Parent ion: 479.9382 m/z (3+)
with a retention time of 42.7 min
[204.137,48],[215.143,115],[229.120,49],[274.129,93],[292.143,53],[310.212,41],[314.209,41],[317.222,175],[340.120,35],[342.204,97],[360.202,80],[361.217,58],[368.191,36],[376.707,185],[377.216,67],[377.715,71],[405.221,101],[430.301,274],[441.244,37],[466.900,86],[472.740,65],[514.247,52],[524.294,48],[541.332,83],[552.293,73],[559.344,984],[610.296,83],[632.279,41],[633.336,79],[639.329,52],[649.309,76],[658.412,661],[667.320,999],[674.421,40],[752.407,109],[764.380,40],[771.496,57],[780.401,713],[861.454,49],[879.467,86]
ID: GPHLFDIVEIIGK
Match confidence: 0.85
Runners-up: GPHLFDIVEILGK (prob. 0.15)
Modifications: none; Elemental formula: C68H108N16O18; Mass error: -6.9 ppm; Explained intensity: 80%; Bonds covered: 9 of 12; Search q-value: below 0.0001; Precursor neutral mass: 1436.793 Da; Residues the ladder does not order: G1-H3, G12-K13
Peaks accounted for, taking the likeliest candidate: y2 = 204.14, b3-18 = 274.13, b3 = 292.14, y3 = 317.22, internal-IVE = 342.20, b4 = 405.22, y4 = 430.30, a5 = 524.29, y5-18 = 541.33, b5 = 552.29, y5 = 559.34, internal-PHLFD = 610.30, a6 = 639.33, b6-18 = 649.31, y6 = 658.41, b6 = 667.32, a7 = 752.41, y7 = 771.50, b7 = 780.40, b8-18 = 861.45, b8 = 879.47

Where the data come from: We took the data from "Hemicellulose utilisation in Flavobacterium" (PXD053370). In terms of species, the sample is from Flavobacterium sp. F52. Whole-cell proteomics of Flavobacterium strains grown on xyloglucan versus glucose as sole carbon source to identify the machinery for xyloglucan utilisation. Triplicate cultures were compared by label-free quantification, revealing an induced polysaccharide utilisation locus (XyGUL). Conditions of this sample: material: whole cells; medium: minimal A medium with glucose. Protease: trypsin. Mass spectrometer: Orbitrap Fusion.